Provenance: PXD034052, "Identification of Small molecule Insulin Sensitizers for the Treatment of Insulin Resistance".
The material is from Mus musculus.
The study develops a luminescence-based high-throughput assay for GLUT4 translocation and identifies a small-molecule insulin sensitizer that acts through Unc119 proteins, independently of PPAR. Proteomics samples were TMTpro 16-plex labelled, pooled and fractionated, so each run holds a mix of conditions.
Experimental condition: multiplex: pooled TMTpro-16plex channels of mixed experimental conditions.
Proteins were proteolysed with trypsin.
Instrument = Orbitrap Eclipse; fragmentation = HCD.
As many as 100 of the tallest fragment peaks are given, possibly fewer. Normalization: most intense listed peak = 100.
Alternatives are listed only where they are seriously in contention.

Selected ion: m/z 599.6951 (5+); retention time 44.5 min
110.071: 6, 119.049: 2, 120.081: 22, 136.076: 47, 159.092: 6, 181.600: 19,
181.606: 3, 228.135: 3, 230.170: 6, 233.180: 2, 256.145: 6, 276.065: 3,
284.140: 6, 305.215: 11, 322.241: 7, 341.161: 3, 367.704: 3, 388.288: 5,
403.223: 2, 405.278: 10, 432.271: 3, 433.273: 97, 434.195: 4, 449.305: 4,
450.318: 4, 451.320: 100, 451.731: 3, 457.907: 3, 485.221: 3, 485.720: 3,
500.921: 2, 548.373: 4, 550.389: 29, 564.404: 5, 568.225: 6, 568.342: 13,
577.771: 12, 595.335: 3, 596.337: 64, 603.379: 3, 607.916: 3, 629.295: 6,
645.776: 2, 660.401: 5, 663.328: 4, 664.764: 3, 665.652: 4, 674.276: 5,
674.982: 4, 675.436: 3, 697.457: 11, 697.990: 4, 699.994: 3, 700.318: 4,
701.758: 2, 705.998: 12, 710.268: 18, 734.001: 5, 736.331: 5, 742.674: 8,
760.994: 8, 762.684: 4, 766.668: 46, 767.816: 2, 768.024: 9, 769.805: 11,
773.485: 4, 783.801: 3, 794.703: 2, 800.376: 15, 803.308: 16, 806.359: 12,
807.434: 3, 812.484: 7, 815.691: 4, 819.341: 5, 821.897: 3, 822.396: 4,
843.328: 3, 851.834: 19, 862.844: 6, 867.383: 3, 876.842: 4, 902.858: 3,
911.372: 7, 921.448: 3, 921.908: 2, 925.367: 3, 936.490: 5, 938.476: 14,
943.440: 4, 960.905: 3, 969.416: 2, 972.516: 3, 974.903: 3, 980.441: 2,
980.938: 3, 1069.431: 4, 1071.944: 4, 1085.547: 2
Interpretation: (tmtpro)-QYPWGVVQVENENHC(cam)DFVK(tmtpro) and a calcium ion in place of two protons (+37.947 Da), position not fixed by the fragments
Estimated confidence: 90%
Close rivals: none in contention
Neutral mass: 2993.439 Da
Explained peaks: 451.320 [y1], 433.273 [b1], 596.337 [b2], 136.076 [imm(Y)], 550.389 [y2], 120.081 [imm(F)], 800.376 [y17 3+], 568.342 [a2], 705.998 [y15 3+], 305.215 [cleaved tag], 697.457 [y3], 405.278 [a1], 768.024 [y16 3+], 812.484 [y4], 159.092 [imm(W)], 256.145 [int(PW-CO)], 284.140 [int(PW)], 110.071 [imm(H)], 936.490 [b5], 980.938 [y13 2+ M+1], 972.516 [y5], 276.065 [int(C(cam)D)], 228.135 [int(VQ)], 341.161 [int(PWG)], 921.908 [y12-H2O 2+], 980.441 [y13 2+]